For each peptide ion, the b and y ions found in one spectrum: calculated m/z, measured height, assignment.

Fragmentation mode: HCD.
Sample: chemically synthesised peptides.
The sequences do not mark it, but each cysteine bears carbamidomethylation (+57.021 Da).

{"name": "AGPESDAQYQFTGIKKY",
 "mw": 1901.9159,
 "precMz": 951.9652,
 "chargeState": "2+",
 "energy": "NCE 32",
 "mz": [129.066, 226.119, 310.176, 355.161, 438.271, 442.193, 551.355, 557.220, 608.377, 628.257, 673.859, 709.424, 731.372, 756.316, 774.888, 856.493, 861.428, 887.936, 916.447, 919.379, 984.551, 1047.438, 1147.615, 1194.506, 1275.673, 1295.554, 1346.710, 1461.737, 1465.659, 1548.769, 1677.812],
 "intensity": [4, 36, 100, 33, 92, 11, 11, 27, 45, 36, 3, 49, 2, 17, 11, 41, 3, 43, 16, 15, 28, 5, 47, 5, 24, 2, 37, 25, 3, 29, 5],
 "ion": ["b2", "b3", "y2", "b4", "y3", "b5", "y4", "b6", "y5", "b7", "y11^2", "y6", "y12^2", "b8", "y13^2", "y7", "b16^2", "y15^2", "y16^2", "b9", "y8", "b10", "y9", "b11", "y10", "b12", "y11", "y12", "b14", "y13", "y14"]}

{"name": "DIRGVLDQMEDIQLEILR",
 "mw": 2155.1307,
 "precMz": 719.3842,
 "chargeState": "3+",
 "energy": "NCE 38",
 "mz": [175.119, 229.118, 288.203, 385.214, 385.219, 401.287, 530.330, 541.309, 643.414, 654.393, 769.420, 771.472, 884.556, 897.479, 999.583, 1028.519, 1128.626, 1157.562, 1272.589],
 "intensity": [100, 25, 14, 6, 6, 17, 19, 16, 25, 28, 42, 33, 21, 32, 26, 6, 19, 6, 16],
 "ion": ["y1", "b2", "y2", "b7^2", "b3", "y3", "y4", "b5", "y5", "b6", "b7", "y6", "y7", "b8", "y8", "b9", "y9", "b10", "b11"]}

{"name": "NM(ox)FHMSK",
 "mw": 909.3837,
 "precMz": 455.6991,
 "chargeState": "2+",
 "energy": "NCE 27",
 "mz": [147.113, 234.145, 262.086, 365.185, 398.678, 409.154, 502.244, 546.213, 649.313, 677.253, 764.285, 796.348],
 "intensity": [22, 36, 45, 36, 37, 8, 32, 18, 100, 12, 11, 9],
 "ion": ["y1", "y2", "b2", "y3", "y6^2", "b3", "y4", "b4", "y5", "b5", "b6", "y6"]}

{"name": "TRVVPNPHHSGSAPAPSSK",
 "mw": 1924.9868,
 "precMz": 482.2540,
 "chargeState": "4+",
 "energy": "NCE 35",
 "mz": [147.113, 209.618, 234.145, 293.663, 321.177, 418.230, 420.542, 423.886, 456.293, 489.267, 519.783, 563.299, 586.320, 591.810, 630.310, 635.326, 657.357, 667.389, 670.845, 901.500],
 "intensity": [11, 9, 11, 50, 9, 100, 5, 8, 25, 22, 16, 12, 43, 14, 9, 30, 12, 12, 37, 12],
 "ion": ["y1", "y4^2", "y2", "y6^2", "y3", "y4", "y13^3", "b12^3", "b4", "y5", "b9^2", "b10^2", "y6", "b11^2", "y13^2", "b12^2", "y7", "b6", "b13^2", "b8"]}

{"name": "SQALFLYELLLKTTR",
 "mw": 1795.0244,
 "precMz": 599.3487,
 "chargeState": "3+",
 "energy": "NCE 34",
 "mz": [175.119, 216.098, 253.158, 276.167, 287.135, 309.700, 366.242, 377.214, 400.219, 422.784, 487.306, 505.309, 547.287, 568.837, 618.393, 625.379, 660.372, 698.914, 731.477, 755.456, 790.974, 844.561, 952.477, 973.604, 1136.667, 1249.751, 1396.820],
 "intensity": [6, 100, 1, 5, 54, 1, 3, 20, 4, 8, 9, 30, 1, 39, 42, 36, 1, 44, 38, 16, 22, 33, 1, 38, 52, 16, 6],
 "ion": ["y1", "b2", "y4^2", "y2", "b3", "y5^2", "y6^2", "y3", "b4", "y7^2", "y8^2", "y4", "b5", "y9^2", "y5", "y10^2", "b6", "y11^2", "y6", "y12^2", "y13^2", "y7", "b8", "y8", "y9", "y10", "y11"]}

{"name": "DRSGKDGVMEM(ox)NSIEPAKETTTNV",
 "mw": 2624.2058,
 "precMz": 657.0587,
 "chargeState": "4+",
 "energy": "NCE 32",
 "mz": [118.086, 232.129, 272.135, 330.159, 408.178, 416.189, 473.724, 475.203, 480.753, 538.245, 544.284, 611.763, 659.311, 668.785, 712.301, 716.332, 768.843, 792.410, 815.401, 833.364, 837.400, 863.447, 917.409, 946.441, 960.500, 1075.484, 1089.542],
 "intensity": [60, 48, 14, 12, 8, 8, 23, 83, 27, 30, 19, 33, 26, 76, 100, 9, 28, 16, 22, 68, 14, 12, 24, 13, 50, 12, 12],
 "ion": ["y1", "y2", "b2", "b6^2", "b11^3", "b4", "b9^2", "b13^3", "y9^2", "b10^2", "b5", "b11^2", "b6", "b12^2", "b13^2", "b7", "b14^2", "y7", "b8", "b15^2", "y23^3", "y8", "b17^2", "b9", "y9", "b10", "y10"]}

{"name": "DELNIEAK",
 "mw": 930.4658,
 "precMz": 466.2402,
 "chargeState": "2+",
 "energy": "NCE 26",
 "mz": [147.113, 218.150, 245.077, 344.205, 347.193, 358.161, 460.277, 472.204, 574.320, 585.288, 687.404, 714.330, 816.446],
 "intensity": [10, 18, 78, 5, 16, 7, 16, 5, 60, 4, 100, 1, 1],
 "ion": ["y1", "y2", "b2", "y6^2", "y3", "b3", "y4", "b4", "y5", "b5", "y6", "b6", "y7"]}

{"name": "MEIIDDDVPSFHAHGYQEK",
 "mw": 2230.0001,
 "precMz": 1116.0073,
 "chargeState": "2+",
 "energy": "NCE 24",
 "mz": [261.090, 374.174, 487.258, 602.281, 602.285, 624.299, 650.807, 700.341, 717.312, 757.855, 761.358, 815.368, 832.339, 872.882, 929.424, 931.408, 969.454, 985.966, 1042.955, 1116.522, 1203.554, 1300.607, 1399.675, 1470.657, 1514.702, 1607.716, 1629.729, 1744.756, 1827.801],
 "intensity": [2, 3, 1, 1, 1, 2, 1, 1, 1, 1, 2, 1, 2, 1, 1, 2, 1, 2, 1, 100, 1, 8, 2, 1, 1, 1, 1, 1, 1],
 "ion": ["b2", "b3", "b4", "y10^2", "b5", "y5", "y11^2", "y12^2", "b6", "y13^2", "y6", "y14^2", "b7", "y15^2", "y16^2", "b8", "y8", "y17^2", "b18^2", "y9", "y10", "y11", "y12", "b13", "y13", "b14", "y14", "y15", "b16"]}

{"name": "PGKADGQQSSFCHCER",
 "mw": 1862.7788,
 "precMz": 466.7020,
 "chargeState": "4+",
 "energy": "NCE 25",
 "mz": [155.081, 175.119, 235.124, 263.635, 283.176, 301.129, 304.162, 327.664, 354.214, 381.145, 391.693, 404.162, 435.209, 454.679, 464.192, 469.241, 498.195, 526.262, 541.711, 552.259, 570.576, 589.583, 601.251, 605.740, 654.321, 698.280, 761.282, 791.312, 908.350],
 "intensity": [3, 6, 16, 2, 5, 7, 4, 15, 3, 9, 14, 3, 8, 14, 24, 10, 34, 3, 100, 3, 5, 47, 17, 41, 14, 8, 8, 5, 2],
 "ion": ["b2", "y1", "b5^2", "b6^2", "b3", "y4^2", "y2", "b7^2", "b4", "y5^2", "b8^2", "y9^3", "b9^2", "y6^2", "y3", "b5", "y7^2", "b6", "y8^2", "b11^2", "y14^3", "y15^3", "y4", "y9^2", "b7", "y11^2", "y5", "y13^2", "y6"]}

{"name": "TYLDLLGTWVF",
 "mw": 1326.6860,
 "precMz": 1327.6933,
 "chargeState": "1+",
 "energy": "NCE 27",
 "mz": [265.118, 493.229, 606.313, 719.397, 722.387, 776.419, 877.467, 1063.546, 1162.614],
 "intensity": [18, 75, 100, 84, 17, 35, 52, 35, 32],
 "ion": ["b2", "b4", "b5", "b6", "y6", "b7", "b8", "b9", "b10"]}

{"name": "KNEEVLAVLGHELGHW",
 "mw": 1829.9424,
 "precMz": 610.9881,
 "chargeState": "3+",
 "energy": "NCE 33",
 "mz": [205.097, 243.145, 300.653, 342.156, 357.195, 372.188, 389.685, 392.714, 399.178, 418.196, 442.248, 474.738, 498.790, 501.230, 512.262, 524.272, 559.791, 595.830, 600.299, 616.333, 641.304, 660.351, 665.867, 713.383, 716.893, 730.388, 745.404, 778.363, 784.420, 794.910, 813.934, 835.385, 851.931, 883.488, 948.469, 996.572, 1047.537, 1053.594, 1118.574, 1231.658],
 "intensity": [66, 17, 2, 39, 13, 9, 71, 26, 34, 53, 9, 56, 1, 10, 37, 24, 24, 16, 46, 22, 34, 29, 15, 40, 11, 12, 59, 35, 85, 15, 24, 100, 26, 53, 51, 7, 19, 9, 24, 12],
 "ion": ["y1", "b2", "b5^2", "y2", "b6^2", "b3", "y6^2", "b7^2", "y3", "y7^2", "b8^2", "y8^2", "b9^2", "b4", "y4", "y9^2", "y10^2", "b11^2", "b5", "y11^2", "y5", "b12^2", "y12^2", "b6", "b13^2", "y13^2", "b14^2", "y6", "b7", "y14^2", "b15^2", "y7", "y15^2", "b8", "y8", "b9", "y9", "b10", "y10", "y11"]}

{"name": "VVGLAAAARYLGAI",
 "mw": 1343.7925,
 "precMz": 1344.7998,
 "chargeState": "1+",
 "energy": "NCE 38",
 "mz": [132.102, 199.144, 203.139, 256.166, 260.160, 369.250, 440.287, 511.324, 582.361, 653.398, 692.409, 763.446, 809.499, 834.483, 905.520, 972.562, 976.557, 1089.641, 1142.668, 1213.705],
 "intensity": [4, 33, 4, 100, 6, 25, 35, 46, 38, 18, 16, 16, 63, 10, 11, 8, 7, 5, 11, 12],
 "ion": ["y1", "b2", "y2", "b3", "y3", "b4", "b5", "b6", "b7", "b8", "y6", "y7", "b9", "y8", "y9", "b10", "y10", "y11", "b12", "b13"]}

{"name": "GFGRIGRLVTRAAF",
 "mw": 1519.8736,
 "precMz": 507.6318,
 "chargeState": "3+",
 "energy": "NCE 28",
 "mz": [166.086, 205.097, 237.123, 372.717, 418.220, 429.259, 495.796, 552.338, 565.309, 664.378, 777.462],
 "intensity": [100, 14, 12, 68, 12, 13, 11, 29, 24, 20, 28],
 "ion": ["y1", "b2", "y2", "b7^2", "b4", "b8^2", "y9^2", "y10^2", "y5", "y6", "y7"]}